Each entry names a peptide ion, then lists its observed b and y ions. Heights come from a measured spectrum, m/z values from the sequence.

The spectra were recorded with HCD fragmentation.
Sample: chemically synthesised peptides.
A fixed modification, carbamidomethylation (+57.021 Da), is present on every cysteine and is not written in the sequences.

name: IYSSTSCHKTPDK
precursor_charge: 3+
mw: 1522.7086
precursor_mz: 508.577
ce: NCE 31
peaks:
- {mz: 147.113, intensity: 900, ion: "y1"}
- {mz: 262.140, intensity: 100, ion: "y2"}
- {mz: 277.155, intensity: 1100, ion: "b2"}
- {mz: 359.193, intensity: 1500, ion: "y3"}
- {mz: 364.187, intensity: 100, ion: "b3"}
- {mz: 460.240, intensity: 800, ion: "y4"}
- {mz: 486.732, intensity: 400, ion: "y8 2+"}
- {mz: 537.256, intensity: 800, ion: "y9 2+"}
- {mz: 580.772, intensity: 1300, ion: "y10 2+"}
- {mz: 588.335, intensity: 300, ion: "y5"}
- {mz: 624.288, intensity: 10000, ion: "y11 2+"}
- {mz: 705.820, intensity: 4700, ion: "y12 2+"}
- {mz: 725.394, intensity: 200, ion: "y6"}
- {mz: 885.425, intensity: 200, ion: "y7"}
- {mz: 972.457, intensity: 300, ion: "y8"}
- {mz: 1073.504, intensity: 200, ion: "y9"}

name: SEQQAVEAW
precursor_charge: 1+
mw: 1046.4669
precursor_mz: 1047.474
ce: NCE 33
peaks:
- {mz: 205.097, intensity: 1300, ion: "y1"}
- {mz: 217.082, intensity: 3601, ion: "b2"}
- {mz: 276.134, intensity: 1300, ion: "y2"}
- {mz: 345.140, intensity: 5601, ion: "b3"}
- {mz: 405.177, intensity: 200, ion: "y3"}
- {mz: 473.199, intensity: 5000, ion: "b4"}
- {mz: 544.236, intensity: 10000, ion: "b5"}
- {mz: 643.305, intensity: 1899, ion: "b6"}
- {mz: 772.347, intensity: 700, ion: "b7"}
- {mz: 843.384, intensity: 200, ion: "b8"}

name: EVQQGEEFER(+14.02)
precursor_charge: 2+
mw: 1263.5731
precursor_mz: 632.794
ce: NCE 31
peaks:
- {mz: 189.135, intensity: 1600, ion: "y1"}
- {mz: 229.118, intensity: 600, ion: "b2"}
- {mz: 318.177, intensity: 1400, ion: "y2"}
- {mz: 357.177, intensity: 700, ion: "b3"}
- {mz: 465.246, intensity: 2400, ion: "y3"}
- {mz: 518.738, intensity: 300, ion: "y8 2+"}
- {mz: 594.288, intensity: 3201, ion: "y4"}
- {mz: 723.331, intensity: 1600, ion: "y5"}
- {mz: 780.352, intensity: 10000, ion: "y6"}
- {mz: 908.411, intensity: 5498, ion: "y7"}
- {mz: 1036.469, intensity: 2600, ion: "y8"}

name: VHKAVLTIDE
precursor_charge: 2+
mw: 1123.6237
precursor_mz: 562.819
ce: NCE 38
peaks:
- {mz: 148.060, intensity: 4199, ion: "y1"}
- {mz: 237.135, intensity: 4900, ion: "b2"}
- {mz: 263.087, intensity: 10000, ion: "y2"}
- {mz: 324.713, intensity: 200, ion: "b6 2+"}
- {mz: 365.230, intensity: 800, ion: "b3"}
- {mz: 375.237, intensity: 1000, ion: "b7 2+"}
- {mz: 376.171, intensity: 500, ion: "y3"}
- {mz: 431.779, intensity: 300, ion: "b8 2+"}
- {mz: 436.267, intensity: 3301, ion: "b4"}
- {mz: 477.219, intensity: 200, ion: "y4"}
- {mz: 489.293, intensity: 700, ion: "b9 2+"}
- {mz: 535.335, intensity: 2700, ion: "b5"}
- {mz: 590.303, intensity: 300, ion: "y5"}
- {mz: 648.419, intensity: 2600, ion: "b6"}
- {mz: 749.467, intensity: 2900, ion: "b7"}
- {mz: 862.551, intensity: 500, ion: "b8"}
- {mz: 888.504, intensity: 600, ion: "y8"}
- {mz: 977.578, intensity: 300, ion: "b9"}

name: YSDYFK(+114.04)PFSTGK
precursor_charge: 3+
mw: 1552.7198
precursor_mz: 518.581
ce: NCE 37
peaks:
- {mz: 147.113, intensity: 600, ion: "y1"}
- {mz: 204.134, intensity: 1700, ion: "y2"}
- {mz: 251.103, intensity: 2400, ion: "b2"}
- {mz: 305.182, intensity: 1899, ion: "y3"}
- {mz: 318.671, intensity: 1000, ion: "y6 2+"}
- {mz: 366.130, intensity: 3999, ion: "b3"}
- {mz: 392.214, intensity: 3701, ion: "y4"}
- {mz: 439.740, intensity: 300, ion: "y7 2+"}
- {mz: 513.274, intensity: 100, ion: "y8 2+"}
- {mz: 529.193, intensity: 500, ion: "b4"}
- {mz: 539.282, intensity: 2300, ion: "y5"}
- {mz: 636.335, intensity: 10000, ion: "y6"}
- {mz: 676.261, intensity: 300, ion: "b5"}
- {mz: 878.473, intensity: 800, ion: "y7"}
- {mz: 1025.542, intensity: 200, ion: "y8"}

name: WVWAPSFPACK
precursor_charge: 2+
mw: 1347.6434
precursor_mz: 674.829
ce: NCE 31
peaks:
- {mz: 147.113, intensity: 500, ion: "y1"}
- {mz: 286.155, intensity: 3601, ion: "b2"}
- {mz: 307.143, intensity: 1000, ion: "y2"}
- {mz: 378.181, intensity: 300, ion: "y3"}
- {mz: 403.697, intensity: 2100, ion: "y7 2+"}
- {mz: 472.234, intensity: 1300, ion: "b3"}
- {mz: 475.233, intensity: 6299, ion: "y4"}
- {mz: 543.271, intensity: 1500, ion: "b4"}
- {mz: 622.302, intensity: 1100, ion: "y5"}
- {mz: 709.334, intensity: 800, ion: "y6"}
- {mz: 806.387, intensity: 10000, ion: "y7"}
- {mz: 877.424, intensity: 3101, ion: "y8"}
- {mz: 1063.503, intensity: 4700, ion: "y9"}
- {mz: 1162.571, intensity: 400, ion: "y10"}

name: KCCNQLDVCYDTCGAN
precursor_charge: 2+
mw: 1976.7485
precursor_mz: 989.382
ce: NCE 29
peaks:
- {mz: 133.061, intensity: 3401, ion: "y1"}
- {mz: 204.098, intensity: 900, ion: "y2"}
- {mz: 261.119, intensity: 1400, ion: "y3"}
- {mz: 289.133, intensity: 500, ion: "b2"}
- {mz: 421.150, intensity: 4900, ion: "y4"}
- {mz: 449.164, intensity: 700, ion: "b3"}
- {mz: 509.726, intensity: 500, ion: "b8 2+"}
- {mz: 522.198, intensity: 2700, ion: "y5"}
- {mz: 563.206, intensity: 1200, ion: "b4"}
- {mz: 589.741, intensity: 600, ion: "b9 2+"}
- {mz: 637.225, intensity: 900, ion: "y6"}
- {mz: 691.265, intensity: 1899, ion: "b5"}
- {mz: 728.786, intensity: 900, ion: "b11 2+"}
- {mz: 779.310, intensity: 2100, ion: "b12 2+"}
- {mz: 800.288, intensity: 1300, ion: "y7"}
- {mz: 804.349, intensity: 5400, ion: "b6"}
- {mz: 887.836, intensity: 700, ion: "b14 2+"}
- {mz: 919.376, intensity: 6699, ion: "b7"}
- {mz: 923.355, intensity: 700, ion: "b15 2+"}
- {mz: 960.319, intensity: 2200, ion: "y8"}
- {mz: 1018.444, intensity: 10000, ion: "b8"}
- {mz: 1178.475, intensity: 3101, ion: "b9"}
- {mz: 1341.538, intensity: 2000, ion: "b10"}
- {mz: 1456.565, intensity: 1500, ion: "b11"}

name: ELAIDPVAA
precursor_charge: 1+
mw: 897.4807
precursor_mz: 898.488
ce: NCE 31
peaks:
- {mz: 243.134, intensity: 3601, ion: "b2"}
- {mz: 260.160, intensity: 800, ion: "y3"}
- {mz: 314.171, intensity: 6299, ion: "b3"}
- {mz: 357.213, intensity: 10000, ion: "y4"}
- {mz: 427.255, intensity: 800, ion: "b4"}
- {mz: 472.240, intensity: 2400, ion: "y5"}
- {mz: 542.282, intensity: 2000, ion: "b5"}
- {mz: 738.403, intensity: 800, ion: "b7"}
- {mz: 809.440, intensity: 800, ion: "b8"}

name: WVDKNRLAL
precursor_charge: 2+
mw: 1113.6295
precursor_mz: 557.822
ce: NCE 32
peaks:
- {mz: 132.102, intensity: 500, ion: "y1"}
- {mz: 203.139, intensity: 400, ion: "y2"}
- {mz: 286.155, intensity: 900, ion: "b2"}
- {mz: 357.735, intensity: 400, ion: "y6 2+"}
- {mz: 400.214, intensity: 700, ion: "b6 2+"}
- {mz: 401.182, intensity: 100, ion: "b3"}
- {mz: 415.248, intensity: 900, ion: "y7 2+"}
- {mz: 456.756, intensity: 300, ion: "b7 2+"}
- {mz: 464.782, intensity: 1200, ion: "y8 2+"}
- {mz: 472.324, intensity: 400, ion: "y4"}
- {mz: 492.275, intensity: 700, ion: "b8 2+"}
- {mz: 586.367, intensity: 1700, ion: "y5"}
- {mz: 714.462, intensity: 2400, ion: "y6"}
- {mz: 799.421, intensity: 100, ion: "b6"}
- {mz: 829.489, intensity: 10000, ion: "y7"}
- {mz: 912.505, intensity: 100, ion: "b7"}
- {mz: 928.557, intensity: 3101, ion: "y8"}
- {mz: 983.542, intensity: 200, ion: "b8"}

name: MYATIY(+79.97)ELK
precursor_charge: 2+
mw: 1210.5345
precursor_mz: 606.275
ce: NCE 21
peaks:
- {mz: 147.113, intensity: 400, ion: "y1"}
- {mz: 260.197, intensity: 500, ion: "y2"}
- {mz: 295.111, intensity: 6001, ion: "b2"}
- {mz: 366.148, intensity: 3000, ion: "b3"}
- {mz: 389.239, intensity: 100, ion: "y3"}
- {mz: 459.223, intensity: 400, ion: "y7 2+"}
- {mz: 467.196, intensity: 800, ion: "b4"}
- {mz: 540.754, intensity: 1200, ion: "y8 2+"}
- {mz: 580.280, intensity: 400, ion: "b5"}
- {mz: 632.269, intensity: 2100, ion: "y4"}
- {mz: 745.353, intensity: 1899, ion: "y5"}
- {mz: 846.401, intensity: 4800, ion: "y6"}
- {mz: 917.438, intensity: 10000, ion: "y7"}
- {mz: 952.352, intensity: 300, ion: "b7"}
- {mz: 1065.436, intensity: 200, ion: "b8"}
- {mz: 1080.501, intensity: 1801, ion: "y8"}

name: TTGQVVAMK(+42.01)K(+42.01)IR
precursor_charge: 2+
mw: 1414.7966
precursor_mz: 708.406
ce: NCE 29
peaks:
- {mz: 175.119, intensity: 800, ion: "y1"}
- {mz: 203.103, intensity: 1700, ion: "b2"}
- {mz: 260.124, intensity: 100, ion: "b3"}
- {mz: 288.203, intensity: 500, ion: "y2"}
- {mz: 388.183, intensity: 2000, ion: "b4"}
- {mz: 415.749, intensity: 100, ion: "y6 2+"}
- {mz: 458.309, intensity: 1000, ion: "y3"}
- {mz: 465.284, intensity: 200, ion: "y7 2+"}
- {mz: 487.251, intensity: 2400, ion: "b5"}
- {mz: 586.320, intensity: 400, ion: "b6"}
- {mz: 628.414, intensity: 1700, ion: "y4"}
- {mz: 657.357, intensity: 200, ion: "b7"}
- {mz: 759.455, intensity: 3301, ion: "y5"}
- {mz: 830.492, intensity: 8799, ion: "y6"}
- {mz: 929.560, intensity: 10000, ion: "y7"}
- {mz: 1028.629, intensity: 4099, ion: "y8"}
- {mz: 1213.708, intensity: 1500, ion: "y10"}

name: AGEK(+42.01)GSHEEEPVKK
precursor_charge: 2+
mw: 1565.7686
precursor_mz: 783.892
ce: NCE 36
peaks:
- {mz: 129.066, intensity: 700, ion: "b2"}
- {mz: 147.113, intensity: 3301, ion: "y1"}
- {mz: 258.108, intensity: 1100, ion: "b3"}
- {mz: 275.208, intensity: 6499, ion: "y2"}
- {mz: 428.214, intensity: 900, ion: "b4"}
- {mz: 471.329, intensity: 5698, ion: "y4"}
- {mz: 548.731, intensity: 600, ion: "b10 2+"}
- {mz: 600.372, intensity: 800, ion: "y5"}
- {mz: 655.341, intensity: 1000, ion: "y11 2+"}
- {mz: 709.326, intensity: 1200, ion: "b7"}
- {mz: 719.862, intensity: 800, ion: "y12 2+"}
- {mz: 729.414, intensity: 800, ion: "y6"}
- {mz: 748.373, intensity: 1000, ion: "y13 2+"}
- {mz: 838.369, intensity: 3401, ion: "b8"}
- {mz: 858.457, intensity: 900, ion: "y7"}
- {mz: 967.412, intensity: 4199, ion: "b9"}
- {mz: 995.516, intensity: 2100, ion: "y8"}
- {mz: 1082.548, intensity: 1100, ion: "y9"}
- {mz: 1096.454, intensity: 10000, ion: "b10"}
- {mz: 1139.569, intensity: 4399, ion: "y10"}
- {mz: 1193.507, intensity: 2000, ion: "b11"}
- {mz: 1292.575, intensity: 3101, ion: "b12"}

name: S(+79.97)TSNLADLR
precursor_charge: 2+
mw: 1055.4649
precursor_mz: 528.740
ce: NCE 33
peaks:
- {mz: 175.119, intensity: 900, ion: "y1"}
- {mz: 269.053, intensity: 400, ion: "b2"}
- {mz: 288.203, intensity: 10000, ion: "y2"}
- {mz: 403.230, intensity: 1400, ion: "y3"}
- {mz: 474.267, intensity: 4399, ion: "y4"}
- {mz: 587.351, intensity: 2200, ion: "y5"}
- {mz: 701.394, intensity: 1899, ion: "y6"}
- {mz: 788.426, intensity: 1300, ion: "y7"}